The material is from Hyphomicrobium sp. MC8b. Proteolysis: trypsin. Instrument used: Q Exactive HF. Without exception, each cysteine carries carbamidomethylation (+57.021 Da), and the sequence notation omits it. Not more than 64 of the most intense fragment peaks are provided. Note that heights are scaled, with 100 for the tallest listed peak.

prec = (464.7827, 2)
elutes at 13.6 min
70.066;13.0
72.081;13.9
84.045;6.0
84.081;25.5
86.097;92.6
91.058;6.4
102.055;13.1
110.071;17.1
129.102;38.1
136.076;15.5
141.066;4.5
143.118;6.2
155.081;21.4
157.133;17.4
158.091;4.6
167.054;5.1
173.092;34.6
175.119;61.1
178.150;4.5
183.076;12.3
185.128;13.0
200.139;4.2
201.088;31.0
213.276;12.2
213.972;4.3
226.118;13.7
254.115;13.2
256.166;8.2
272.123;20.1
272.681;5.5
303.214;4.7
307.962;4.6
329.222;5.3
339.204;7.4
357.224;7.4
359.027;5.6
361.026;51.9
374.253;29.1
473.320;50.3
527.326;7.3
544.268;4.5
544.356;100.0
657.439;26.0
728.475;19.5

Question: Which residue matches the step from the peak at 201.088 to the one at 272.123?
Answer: The residue mass of alanine (A) is 71.037, which matches the gap of 71.035.

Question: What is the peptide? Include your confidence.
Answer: EAALAVAKR (99%)

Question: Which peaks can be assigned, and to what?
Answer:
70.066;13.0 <unassigned>
72.081;13.9 <imm V>
84.045;6.0 <imm E-H2O>
84.081;25.5 <imm K-NH3>
86.097;92.6 <imm L/I>
91.058;6.4 <unassigned>
102.055;13.1 <a(1)>
110.071;17.1 <unassigned>
129.102;38.1 <unassigned>
136.076;15.5 <unassigned>
141.066;4.5 <unassigned>
143.118;6.2 <unassigned>
155.081;21.4 <unassigned>
157.133;17.4 <int(AL-CO)>
158.091;4.6 <y(1)-NH3>
167.054;5.1 <unassigned>
173.092;34.6 <a(2)>
175.119;61.1 <y(1)>
178.150;4.5 <unassigned>
183.076;12.3 <b(2)-H2O>
185.128;13.0 <int(AL)>
200.139;4.2 <int(AK)>
201.088;31.0 <b(2)>
213.276;12.2 <unassigned>
213.972;4.3 <unassigned>
226.118;13.7 <unassigned>
254.115;13.2 <b(3)-H2O>
256.166;8.2 <int(AAL)>
272.123;20.1 <b(3)>
272.681;5.5 <y(5)^2>
303.214;4.7 <y(2)>
307.962;4.6 <unassigned>
329.222;5.3 <y(6)^2>
339.204;7.4 <unassigned>
357.224;7.4 <y(3)-NH3>
359.027;5.6 <unassigned>
361.026;51.9 <unassigned>
374.253;29.1 <y(3)>
473.320;50.3 <y(4)>
527.326;7.3 <y(5)-NH3>
544.268;4.5 <unassigned>
544.356;100.0 <y(5)>
657.439;26.0 <y(6)>
728.475;19.5 <y(7)>

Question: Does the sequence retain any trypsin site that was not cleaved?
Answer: Uncut after K8; total 1.

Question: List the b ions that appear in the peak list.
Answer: b2 and b3.

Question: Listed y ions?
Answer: y1, y2, y3, y4, y5, y6 and y7.